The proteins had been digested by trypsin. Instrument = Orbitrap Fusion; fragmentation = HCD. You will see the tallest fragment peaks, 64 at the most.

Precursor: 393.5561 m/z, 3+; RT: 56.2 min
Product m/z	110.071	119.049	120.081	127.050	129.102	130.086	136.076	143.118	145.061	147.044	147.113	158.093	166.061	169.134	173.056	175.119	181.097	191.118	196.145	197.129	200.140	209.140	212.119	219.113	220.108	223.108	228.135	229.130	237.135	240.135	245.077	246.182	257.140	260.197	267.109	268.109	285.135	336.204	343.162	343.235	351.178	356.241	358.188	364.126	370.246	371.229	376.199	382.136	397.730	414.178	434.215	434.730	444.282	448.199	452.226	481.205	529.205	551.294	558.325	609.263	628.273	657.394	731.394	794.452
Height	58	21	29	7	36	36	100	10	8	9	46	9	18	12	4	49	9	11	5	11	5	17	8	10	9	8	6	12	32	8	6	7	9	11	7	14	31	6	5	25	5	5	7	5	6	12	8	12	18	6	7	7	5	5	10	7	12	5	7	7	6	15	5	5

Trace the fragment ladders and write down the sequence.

The precursor has m/z 393.5561 and charge 3+, which gives a neutral mass of 1177.646 Da.

y ions: C-terminus first, starting mass water plus a proton (19.018):
y1 147.113: +128.095 = K
y2 246.182: +99.069 = V
y3 343.235: +97.053 = P
y4 444.282: +101.047 = T
y5 558.325: +114.043 = N
y6 657.394: +99.069 = V
y7 794.452: +137.058 = H
Taking the last y ion from MH+ leaves 384.20 = residues left unassigned

Putting the steps together: <gap 384.20>HVNTPVK. This is not a full sequence.

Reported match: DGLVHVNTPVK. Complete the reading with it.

Gap 384.20 -> DGLV (384.201)
Whole peptide: calculated 1177.646 Da, measured 1177.646.

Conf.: 0.99
Annotated peaks:
110.071  imm(H)
147.113  y1
130.086  y1-NH3
129.102  y1-H2O
343.235  y3
397.730  y7²⁺
657.394  y6
452.226  int. HVNT
145.061  a2
246.182  y2
558.325  y5
336.204  y9³⁺
444.282  y4
794.452  y7
351.178  int. HVN
173.056  b2